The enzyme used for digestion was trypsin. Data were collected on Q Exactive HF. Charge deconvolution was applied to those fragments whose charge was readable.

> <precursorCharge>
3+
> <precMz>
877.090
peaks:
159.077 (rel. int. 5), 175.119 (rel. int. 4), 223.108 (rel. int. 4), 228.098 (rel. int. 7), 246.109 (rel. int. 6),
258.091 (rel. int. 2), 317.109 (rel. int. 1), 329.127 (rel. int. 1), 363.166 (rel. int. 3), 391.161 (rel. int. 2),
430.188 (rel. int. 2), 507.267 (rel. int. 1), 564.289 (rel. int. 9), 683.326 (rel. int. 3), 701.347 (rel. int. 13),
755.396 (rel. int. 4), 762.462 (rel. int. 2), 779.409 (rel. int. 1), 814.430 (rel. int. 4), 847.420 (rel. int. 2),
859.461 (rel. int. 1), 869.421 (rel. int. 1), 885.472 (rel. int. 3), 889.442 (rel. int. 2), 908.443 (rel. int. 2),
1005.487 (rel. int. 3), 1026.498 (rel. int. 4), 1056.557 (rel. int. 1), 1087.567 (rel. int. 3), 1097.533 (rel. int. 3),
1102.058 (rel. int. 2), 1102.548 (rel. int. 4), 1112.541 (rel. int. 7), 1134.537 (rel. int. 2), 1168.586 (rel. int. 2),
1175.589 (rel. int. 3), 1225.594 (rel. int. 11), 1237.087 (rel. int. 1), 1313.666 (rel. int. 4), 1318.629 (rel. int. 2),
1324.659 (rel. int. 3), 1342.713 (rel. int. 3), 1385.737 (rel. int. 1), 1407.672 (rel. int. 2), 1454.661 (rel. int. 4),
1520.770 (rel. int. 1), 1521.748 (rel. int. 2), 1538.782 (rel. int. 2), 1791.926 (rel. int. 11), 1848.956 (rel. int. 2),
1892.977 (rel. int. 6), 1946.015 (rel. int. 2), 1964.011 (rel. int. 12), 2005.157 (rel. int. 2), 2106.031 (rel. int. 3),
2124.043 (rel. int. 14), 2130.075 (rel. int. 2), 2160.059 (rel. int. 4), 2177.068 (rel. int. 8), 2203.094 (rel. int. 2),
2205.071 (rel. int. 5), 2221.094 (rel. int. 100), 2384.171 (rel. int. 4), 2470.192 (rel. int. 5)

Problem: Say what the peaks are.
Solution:
  175.119 y1 +R
  507.267 y4 +GFQ
  564.289 y5 +G
  701.347 y6 +H
  814.430 y7 +L
  885.472 y8 +A
  1087.567 y10 +TT
  1313.666 y12 +PE
  1538.782 y15 +PGA
  1791.926 y17 +PR
  1892.977 y18 +T
  1964.011 y19 +A
  2124.043 y20 +C[+57.0215]
  2221.094 y21 +P
  2384.171 y22 +Y
  159.077 b2 +SA
  246.109 b3 +S
  1520.770 y15-H2O
  1521.748 y15-NH3
  1946.015 y19-H2O
  2106.031 y20-H2O
  2203.094 y21-H2O
  1102.548 y21-NH3^2+
  228.098 b3-H2O
  391.161 b4-H2O
  258.091 PC[+57.0215] internal
  329.127 PC[+57.0215]A internal
  683.326 PC[+57.0215]ATPR internal

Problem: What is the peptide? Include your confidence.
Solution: SASYPC[+57.0215]ATPRPGAPETTALHGGFQR
How sure: 99%

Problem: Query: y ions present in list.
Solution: y1, y4, y5, y6, y7, y8, y10, y12, y15, y17, y18, y19, y20, y21 and y22.

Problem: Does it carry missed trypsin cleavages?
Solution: There are none.

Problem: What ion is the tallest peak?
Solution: At m/z 2221.094: y21, corresponding to the last 21 residues (PCATPRPGAPETTALHGGFQR), charge 1+.

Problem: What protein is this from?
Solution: Autophagy-related protein 9 (Atg9a, A0A8C2MQ54), residues 761 to 785.